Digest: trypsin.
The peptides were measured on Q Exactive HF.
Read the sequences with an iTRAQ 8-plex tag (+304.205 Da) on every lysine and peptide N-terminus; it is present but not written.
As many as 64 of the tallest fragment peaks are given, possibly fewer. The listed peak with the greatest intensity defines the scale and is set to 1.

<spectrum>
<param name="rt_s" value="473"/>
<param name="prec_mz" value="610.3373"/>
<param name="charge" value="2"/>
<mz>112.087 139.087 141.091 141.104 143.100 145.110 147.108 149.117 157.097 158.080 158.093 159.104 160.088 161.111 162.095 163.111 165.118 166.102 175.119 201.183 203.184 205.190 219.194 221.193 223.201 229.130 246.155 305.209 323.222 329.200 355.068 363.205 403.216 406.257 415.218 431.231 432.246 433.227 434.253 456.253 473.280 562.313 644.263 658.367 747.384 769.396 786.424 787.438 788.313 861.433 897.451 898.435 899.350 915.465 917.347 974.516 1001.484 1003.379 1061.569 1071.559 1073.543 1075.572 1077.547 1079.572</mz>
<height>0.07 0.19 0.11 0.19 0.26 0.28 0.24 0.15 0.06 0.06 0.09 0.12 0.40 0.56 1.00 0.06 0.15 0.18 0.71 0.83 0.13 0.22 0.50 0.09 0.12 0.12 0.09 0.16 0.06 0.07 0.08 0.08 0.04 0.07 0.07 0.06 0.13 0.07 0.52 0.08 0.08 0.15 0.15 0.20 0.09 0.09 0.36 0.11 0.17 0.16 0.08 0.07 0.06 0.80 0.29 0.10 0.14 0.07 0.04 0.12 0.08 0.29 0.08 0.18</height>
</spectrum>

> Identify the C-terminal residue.
Residue: arginine (R).

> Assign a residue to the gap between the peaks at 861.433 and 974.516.
The gap equals 113.083 and corresponds to leucine or isoleucine (L/I), which has a residue mass of 113.084.

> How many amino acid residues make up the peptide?
Peptide length = 8 residues.

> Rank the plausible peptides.
EQGQNLAR (99%)

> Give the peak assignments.
mz,ion
175.119,y1
434.253,b1
786.424,y7
658.367,y6
305.209,cleaved tag
861.433,b5
562.313,b2
229.130,y2-17
974.516,b6
769.396,y7-17
246.155,y2
158.093,y1-17
747.384,b4
473.280,y4
456.253,y4-17
112.087,imm R-17
406.257,a1